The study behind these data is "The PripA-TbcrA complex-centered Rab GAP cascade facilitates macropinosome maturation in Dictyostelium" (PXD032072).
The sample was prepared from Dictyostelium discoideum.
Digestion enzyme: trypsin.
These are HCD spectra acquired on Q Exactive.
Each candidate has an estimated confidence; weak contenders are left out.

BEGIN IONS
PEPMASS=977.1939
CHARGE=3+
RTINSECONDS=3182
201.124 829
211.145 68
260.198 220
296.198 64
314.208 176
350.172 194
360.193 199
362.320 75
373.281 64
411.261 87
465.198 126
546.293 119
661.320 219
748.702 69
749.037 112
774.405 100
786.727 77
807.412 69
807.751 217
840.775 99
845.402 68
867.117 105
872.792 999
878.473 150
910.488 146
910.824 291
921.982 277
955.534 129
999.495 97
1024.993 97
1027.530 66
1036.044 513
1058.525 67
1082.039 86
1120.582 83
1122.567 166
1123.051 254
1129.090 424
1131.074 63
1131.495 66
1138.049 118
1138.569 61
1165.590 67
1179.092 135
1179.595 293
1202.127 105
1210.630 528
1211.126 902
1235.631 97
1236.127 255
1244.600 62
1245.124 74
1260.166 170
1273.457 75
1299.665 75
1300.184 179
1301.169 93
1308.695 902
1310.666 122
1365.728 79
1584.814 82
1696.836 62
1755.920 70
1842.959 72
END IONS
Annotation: y22 3+ 872.792 | y22 2+ 1308.695 | y20 2+ isotope 1211.126 | b2 201.124 | y20 2+ 1210.630 | y18 2+ 1036.044 | y19 2+ 1129.090 | y23 3+ isotope 910.824 | y16 2+ 921.982 | y2 260.198 | int(PVYK[+58.0055]D) 661.320 | int(PVY) 360.193 | int(YK[+58.0055]) 350.172 | y22-NH3 2+ 1300.184 | b3 314.208 | y21 2+ 1260.166 | y15 2+ 878.473 | y23 3+ 910.488 | int(YK[+58.0055]D) 465.198 | int(PVYK[+58.0055]) 546.293 | int(PVYK[+58.0055]DL) 774.405 | b4 411.261 | y19-NH3 2+ 1120.582 | y22-H2O 2+ 1299.665 | y16 1842.959 | y15 1755.920 | int(LP) 211.145 | b18-H2O 2+ 1027.530 | b3-H2O 296.198 | y3 373.281
Hits:
1) SLLPVYK[+58.0055]DLSGNEESKRPENLEILK: 40%
Observed mass: 2928.560 Da